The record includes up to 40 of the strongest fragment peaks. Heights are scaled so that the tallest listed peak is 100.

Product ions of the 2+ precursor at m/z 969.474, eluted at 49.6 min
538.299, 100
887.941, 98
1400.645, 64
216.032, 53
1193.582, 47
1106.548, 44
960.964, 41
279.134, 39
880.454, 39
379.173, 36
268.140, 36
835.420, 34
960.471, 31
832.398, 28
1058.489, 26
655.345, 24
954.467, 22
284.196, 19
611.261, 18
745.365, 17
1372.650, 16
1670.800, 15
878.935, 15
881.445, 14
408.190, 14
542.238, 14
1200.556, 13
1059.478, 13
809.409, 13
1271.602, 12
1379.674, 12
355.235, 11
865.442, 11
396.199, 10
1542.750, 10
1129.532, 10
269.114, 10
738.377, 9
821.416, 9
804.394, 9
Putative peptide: [Gln->pyro-Glu]-QRQYSVSPEAAAEIRSY
Chance of being right: 0.99
Backbone bonds with an ion: 12 of 16
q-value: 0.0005
Measured neutral mass: 1936.933 Da
Annotation:
538.299, 100 y4
887.941, 98 n/a
1400.645, 64 b13
216.032, 53 n/a
1193.582, 47 y11
1106.548, 44 y10
960.964, 41 p-NH3++
279.134, 39 n/a
880.454, 39 y8
379.173, 36 b3-NH3
268.140, 36 b2
835.420, 34 b15++
960.471, 31 p-H2O++
832.398, 28 b7
1058.489, 26 b9
655.345, 24 n/a
954.467, 22 n/a
284.196, 19 n/a
611.261, 18 n/a
745.365, 17 b6
1372.650, 16 a13
1670.800, 15 y15
878.935, 15 b16++
881.445, 14 n/a
408.190, 14 y3-NH3
542.238, 14 b4-NH3
1200.556, 13 b11
1059.478, 13 n/a
809.409, 13 y7
1271.602, 12 b12
1379.674, 12 y13
355.235, 11 n/a
865.442, 11 n/a
396.199, 10 b3
1542.750, 10 y14
1129.532, 10 b10
269.114, 10 y2
738.377, 9 y6
821.416, 9 n/a
804.394, 9 n/a

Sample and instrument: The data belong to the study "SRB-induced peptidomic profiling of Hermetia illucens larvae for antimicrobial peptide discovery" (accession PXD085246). Organism: Hermetia illucens. Conditions of this sample: material: whole larvae; time: fifth-instar larvae, 24 h after challenge; treatment: untreated control; extract: 8 M urea lysate, ultrafiltration filtrate (peptides). The peptides were not produced by a protease digestion step. Measured on Q Exactive HF-X (HCD).